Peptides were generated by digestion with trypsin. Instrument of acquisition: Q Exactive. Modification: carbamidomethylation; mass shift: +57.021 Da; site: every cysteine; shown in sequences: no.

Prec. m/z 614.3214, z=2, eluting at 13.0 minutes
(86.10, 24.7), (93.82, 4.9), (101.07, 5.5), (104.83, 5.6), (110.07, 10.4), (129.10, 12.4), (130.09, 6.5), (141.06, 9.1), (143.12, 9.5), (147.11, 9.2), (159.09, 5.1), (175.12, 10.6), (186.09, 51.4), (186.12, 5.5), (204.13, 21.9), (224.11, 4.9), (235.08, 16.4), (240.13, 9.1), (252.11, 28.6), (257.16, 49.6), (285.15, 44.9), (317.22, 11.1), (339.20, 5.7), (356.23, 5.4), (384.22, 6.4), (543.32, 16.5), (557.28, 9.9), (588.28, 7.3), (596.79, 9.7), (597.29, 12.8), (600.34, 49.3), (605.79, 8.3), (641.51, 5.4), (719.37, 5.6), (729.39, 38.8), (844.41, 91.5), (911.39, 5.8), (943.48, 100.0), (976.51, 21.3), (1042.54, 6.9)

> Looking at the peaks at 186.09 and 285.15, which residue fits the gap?
Gap: 99.06 | Match: valine (V) | Residue mass: 99.07

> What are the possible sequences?
GGAVVDEGPTGIR
Certainty: 99%

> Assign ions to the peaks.
175.12 [y1 +R], 543.32 [y5], 600.34 [y6 +G], 729.39 [y7 +E], 844.41 [y8 +D], 943.48 [y9 +V], 1042.54 [y10 +V], 186.09 [b3 +GGA], 285.15 [b4 +V], 384.22 [b5 +V], 257.16 [a4], 356.23 [a5], 86.10 [immonium L/I]